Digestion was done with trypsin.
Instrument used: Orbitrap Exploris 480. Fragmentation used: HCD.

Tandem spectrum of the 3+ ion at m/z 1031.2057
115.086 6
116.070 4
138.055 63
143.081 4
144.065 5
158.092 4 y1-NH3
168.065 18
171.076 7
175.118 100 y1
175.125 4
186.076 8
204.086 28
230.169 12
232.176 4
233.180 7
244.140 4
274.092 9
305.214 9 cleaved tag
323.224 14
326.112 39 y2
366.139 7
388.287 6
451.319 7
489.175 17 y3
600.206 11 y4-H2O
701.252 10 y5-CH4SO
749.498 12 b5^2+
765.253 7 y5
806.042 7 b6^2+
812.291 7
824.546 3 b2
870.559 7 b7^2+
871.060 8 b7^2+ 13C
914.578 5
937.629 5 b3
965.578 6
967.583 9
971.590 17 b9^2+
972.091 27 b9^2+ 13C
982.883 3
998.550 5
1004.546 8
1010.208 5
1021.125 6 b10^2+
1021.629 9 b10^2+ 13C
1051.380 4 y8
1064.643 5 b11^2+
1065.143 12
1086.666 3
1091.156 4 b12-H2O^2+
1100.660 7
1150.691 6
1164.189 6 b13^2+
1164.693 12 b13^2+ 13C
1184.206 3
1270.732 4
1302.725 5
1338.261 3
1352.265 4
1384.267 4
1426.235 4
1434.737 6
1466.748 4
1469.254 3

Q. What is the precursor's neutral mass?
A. (m/z − 1.00728) × 3 = 3090.595 Da.

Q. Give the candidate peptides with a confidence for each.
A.
#1 (tmtpro)-SK(tmtpro)IQK(tmtpro)LESDVSAQM(ox)EYC(triox)R: very likely, 90%

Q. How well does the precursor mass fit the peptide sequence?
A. Taking 1031.2122 as the calculated m/z, the error equals -6.3 ppm.

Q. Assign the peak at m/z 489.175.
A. At m/z 489.175 the ion is y3, which denotes the last 3 residues (YCR), charge 1+.